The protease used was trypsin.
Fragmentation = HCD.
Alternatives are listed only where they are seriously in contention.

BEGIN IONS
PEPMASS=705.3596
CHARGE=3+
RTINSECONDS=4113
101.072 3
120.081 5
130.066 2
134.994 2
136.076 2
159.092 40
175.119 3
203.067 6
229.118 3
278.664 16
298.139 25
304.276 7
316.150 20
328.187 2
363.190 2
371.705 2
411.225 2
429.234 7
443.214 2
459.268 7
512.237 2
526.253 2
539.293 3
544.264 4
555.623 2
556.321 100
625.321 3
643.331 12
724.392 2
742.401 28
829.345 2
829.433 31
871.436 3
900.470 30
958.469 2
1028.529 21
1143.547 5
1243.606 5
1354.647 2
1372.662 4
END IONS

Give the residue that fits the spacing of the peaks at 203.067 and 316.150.
The gap amounts to 113.083; the matching residue is leucine or isoleucine (L/I) at residue mass 113.084.

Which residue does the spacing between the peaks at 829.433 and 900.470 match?
The gap equals 71.037 and corresponds to alanine (A), which has a residue mass of 71.037.

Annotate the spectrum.
101.072 [imm. Q] | 159.092 [imm. W] | 175.119 [y1] | 203.067 [b2] | 229.118 [internal LD] | 278.664 [y6++] | 298.139 [b3-H2O] | 316.150 [b3] | 328.187 [internal LDV] | 363.190 [y7-NH3++] | 371.705 [y7++] | 411.225 [b4-H2O] | 429.234 [b4] | 443.214 [internal DVVE] | 459.268 [y5] | 526.253 [b5-H2O] | 539.293 [y6-NH3] | 544.264 [b5] | 556.321 [y6] | 625.321 [b6-H2O] | 643.331 [b6] | 724.392 [b7-H2O] | 742.401 [b7] | 829.433 [y8] | 871.436 [b8] | 900.470 [y9] | 958.469 [b9] | 1028.529 [y11] | 1143.547 [b11] | 1354.647 [b14-H2O] | 1372.662 [b14]

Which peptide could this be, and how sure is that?
* DSLLDVVESQGAASWPGAGVR (confidence 99%)

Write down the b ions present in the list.
b2, b3, b4, b5, b6, b7, b8, b9, b11 and b14.

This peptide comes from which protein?
DNA repair-scaffolding protein (SPIDR, Q14159), residues 463 to 483.